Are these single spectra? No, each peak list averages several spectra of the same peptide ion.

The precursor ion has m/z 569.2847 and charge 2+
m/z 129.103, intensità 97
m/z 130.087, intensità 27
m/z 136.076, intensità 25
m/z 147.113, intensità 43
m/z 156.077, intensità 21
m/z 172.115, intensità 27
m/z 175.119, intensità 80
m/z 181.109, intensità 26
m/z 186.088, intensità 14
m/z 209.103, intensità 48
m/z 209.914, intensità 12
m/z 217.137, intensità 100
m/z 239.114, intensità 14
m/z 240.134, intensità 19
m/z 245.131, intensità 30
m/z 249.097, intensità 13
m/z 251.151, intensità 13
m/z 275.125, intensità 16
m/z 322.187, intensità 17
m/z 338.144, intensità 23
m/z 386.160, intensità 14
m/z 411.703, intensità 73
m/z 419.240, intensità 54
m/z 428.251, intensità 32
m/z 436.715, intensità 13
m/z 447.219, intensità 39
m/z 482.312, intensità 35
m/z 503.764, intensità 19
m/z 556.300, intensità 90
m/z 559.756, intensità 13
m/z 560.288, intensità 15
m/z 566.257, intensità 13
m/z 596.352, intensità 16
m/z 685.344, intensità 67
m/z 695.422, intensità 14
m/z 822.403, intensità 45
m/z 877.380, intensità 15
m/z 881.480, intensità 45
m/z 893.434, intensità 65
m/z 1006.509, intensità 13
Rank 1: MLAHEHPFR 99%
Modified residues: none
Elemental formula: C51H76N16O12S
Bond coverage: 8 of 8
Stretches of unproven order: none
Fragment annotation:
m/z 129.103, intensità 97 none
m/z 130.087, intensità 27 none
m/z 136.076, intensità 25 none
m/z 147.113, intensità 43 none
m/z 156.077, intensità 21 none
m/z 172.115, intensità 27 none
m/z 175.119, intensità 80 y1
m/z 181.109, intensità 26 internal-AH-CO
m/z 186.088, intensità 14 none
m/z 209.103, intensità 48 internal-AH
m/z 209.914, intensità 12 none
m/z 217.137, intensità 100 a2
m/z 239.114, intensità 14 none
m/z 240.134, intensità 19 none
m/z 245.131, intensità 30 b2
m/z 249.097, intensità 13 none
m/z 251.151, intensità 13 none
m/z 275.125, intensità 16 none
m/z 322.187, intensità 17 y2
m/z 338.144, intensità 23 internal-AHE
m/z 386.160, intensità 14 none
m/z 411.703, intensità 73 y6 2+
m/z 419.240, intensità 54 y3
m/z 428.251, intensità 32 none
m/z 436.715, intensità 13 none
m/z 447.219, intensità 39 y7 2+
m/z 482.312, intensità 35 none
m/z 503.764, intensità 19 y8 2+
m/z 556.300, intensità 90 y4
m/z 559.756, intensità 13 none
m/z 560.288, intensità 15 prec-H2O 2+
m/z 566.257, intensità 13 none
m/z 596.352, intensità 16 none
m/z 685.344, intensità 67 y5
m/z 695.422, intensità 14 none
m/z 822.403, intensità 45 y6
m/z 877.380, intensità 15 none
m/z 881.480, intensità 45 none
m/z 893.434, intensità 65 y7
m/z 1006.509, intensità 13 y8

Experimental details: This one is from Escherichia coli. Peptides were fragmented with HCD.